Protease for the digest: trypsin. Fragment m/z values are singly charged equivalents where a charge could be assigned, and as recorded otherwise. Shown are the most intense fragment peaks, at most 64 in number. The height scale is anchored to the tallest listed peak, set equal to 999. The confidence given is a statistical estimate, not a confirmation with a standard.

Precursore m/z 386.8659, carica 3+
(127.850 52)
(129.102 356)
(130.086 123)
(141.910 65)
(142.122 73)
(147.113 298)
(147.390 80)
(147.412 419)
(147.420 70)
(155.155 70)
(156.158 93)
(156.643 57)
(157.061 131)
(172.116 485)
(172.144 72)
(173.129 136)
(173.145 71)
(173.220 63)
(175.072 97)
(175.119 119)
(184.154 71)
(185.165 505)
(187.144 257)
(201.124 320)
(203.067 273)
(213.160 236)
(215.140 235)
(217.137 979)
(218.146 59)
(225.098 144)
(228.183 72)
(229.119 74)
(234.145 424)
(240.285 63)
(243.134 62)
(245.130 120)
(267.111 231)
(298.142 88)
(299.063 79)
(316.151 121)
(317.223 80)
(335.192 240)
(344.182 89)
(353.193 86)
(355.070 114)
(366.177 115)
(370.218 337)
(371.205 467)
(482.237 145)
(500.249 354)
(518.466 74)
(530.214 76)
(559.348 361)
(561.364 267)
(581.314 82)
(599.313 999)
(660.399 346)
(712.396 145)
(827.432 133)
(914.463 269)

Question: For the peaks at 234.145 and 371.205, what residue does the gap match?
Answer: The peaks are 137.060 apart, matching histidine (H) with residue mass 137.059.

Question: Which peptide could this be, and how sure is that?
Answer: MLSDIVEHSK
Probability correct: 0.99

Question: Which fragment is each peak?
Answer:
y5	599.313
a2	217.137
y3	371.205
y2	234.145
y1-H2O	129.102
y4	500.249
y1	147.113
y8	914.463
y6	712.396
y4-H2O	482.237
y7	827.432
y1-NH3	130.086
int(LSD)	316.151
b2	245.130
int(VEH)	366.177
int(LSD-H2O)	298.142
y3-H2O	353.193
y5-H2O	581.314

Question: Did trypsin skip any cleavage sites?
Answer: No site was missed.

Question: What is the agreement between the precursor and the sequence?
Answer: Compared with the calculated m/z (386.8656), the error amounts to +0.7 ppm.

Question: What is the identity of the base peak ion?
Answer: Peak m/z 599.313 -> y5: the last 5 residues (VEHSK), charge 1+.

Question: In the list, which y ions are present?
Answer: y1, y2, y3, y4, y5, y6, y7 and y8.